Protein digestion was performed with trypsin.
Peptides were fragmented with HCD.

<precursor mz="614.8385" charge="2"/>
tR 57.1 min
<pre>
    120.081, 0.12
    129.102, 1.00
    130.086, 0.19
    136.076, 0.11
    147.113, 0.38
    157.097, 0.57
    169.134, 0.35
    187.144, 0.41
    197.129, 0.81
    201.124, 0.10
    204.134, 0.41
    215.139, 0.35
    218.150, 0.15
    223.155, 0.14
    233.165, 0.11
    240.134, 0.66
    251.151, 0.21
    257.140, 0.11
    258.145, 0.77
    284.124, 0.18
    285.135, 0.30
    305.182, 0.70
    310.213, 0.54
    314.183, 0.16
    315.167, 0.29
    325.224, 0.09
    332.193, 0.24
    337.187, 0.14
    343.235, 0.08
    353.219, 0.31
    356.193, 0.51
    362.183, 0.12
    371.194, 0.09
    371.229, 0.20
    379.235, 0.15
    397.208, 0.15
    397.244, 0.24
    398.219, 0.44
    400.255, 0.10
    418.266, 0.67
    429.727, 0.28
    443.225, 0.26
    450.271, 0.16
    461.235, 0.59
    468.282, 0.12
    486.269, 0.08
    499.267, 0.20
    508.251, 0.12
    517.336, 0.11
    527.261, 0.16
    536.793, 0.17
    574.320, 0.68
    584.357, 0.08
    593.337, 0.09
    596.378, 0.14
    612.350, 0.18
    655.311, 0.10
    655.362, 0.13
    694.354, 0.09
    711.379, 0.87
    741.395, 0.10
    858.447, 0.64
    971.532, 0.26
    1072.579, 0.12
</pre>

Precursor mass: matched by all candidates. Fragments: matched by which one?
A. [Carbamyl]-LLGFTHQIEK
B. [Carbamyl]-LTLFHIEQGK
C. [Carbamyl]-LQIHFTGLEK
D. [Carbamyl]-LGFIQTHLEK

[Carbamyl]-LTLFHIEQGK, option B.

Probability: 99%
Ion assignments: 120.081 F immonium, 129.102 a1, 130.086 y1-NH3, 147.113 y1, 157.097 b1, 187.144 internal TL-CO, 197.129 internal TL-H2O, 204.134 y2, 215.139 internal TL, 223.155 internal HI-CO, 240.134 b2-H2O, 251.151 internal HI, 257.140 internal FH-CO, 258.145 b2, 285.135 internal FH, 314.183 y3-H2O, 315.167 y3-NH3, 332.193 y3, 343.235 a3, 353.219 b3-H2O, 356.193 y6++, 371.194 internal IEQ, 371.229 b3, 398.219 internal LFH, 429.727 y7++, 443.225 y4-H2O, 461.235 y4, 486.269 y8++, 499.267 internal TLFH, 508.251 internal HIEQ, 527.261 internal FHIE, 536.793 y9++, 574.320 y5, 655.362 b5, 694.354 y6-NH3, 711.379 y6, 858.447 y7, 971.532 y8, 1072.579 y9